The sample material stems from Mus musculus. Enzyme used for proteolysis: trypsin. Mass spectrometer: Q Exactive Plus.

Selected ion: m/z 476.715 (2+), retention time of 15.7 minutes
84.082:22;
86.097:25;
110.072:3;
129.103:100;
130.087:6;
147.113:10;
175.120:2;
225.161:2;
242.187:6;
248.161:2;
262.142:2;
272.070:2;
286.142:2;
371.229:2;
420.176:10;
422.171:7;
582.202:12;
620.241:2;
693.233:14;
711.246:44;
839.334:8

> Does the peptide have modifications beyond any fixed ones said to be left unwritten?
Modified: yes (carbamidomethylation on C4 and carbamidomethylation on C5).

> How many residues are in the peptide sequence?
7 residues.

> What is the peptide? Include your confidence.
LKEC(+57.02)C(+57.02)DK, probability 0.99

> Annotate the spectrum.
84.082	Imm-K-NH3
86.097	Imm-L/I
129.103	y1-H2O
130.087	y1-NH3
147.113	y1
225.161	b2-NH3
242.187	b2
262.142	y2
371.229	b3
420.176	y6^2
422.171	y3
582.202	y4
693.233	y5-H2O
711.246	y5
839.334	y6

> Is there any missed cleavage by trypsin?
1, located after K2.

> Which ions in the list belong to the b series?
b2 and b3.

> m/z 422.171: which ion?
m/z 422.171 is due to y3, that is, the last 3 residues (CDK), charge 1+.

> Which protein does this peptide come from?
Albumin (ALB, P02769, Bos taurus), residues 298 to 304.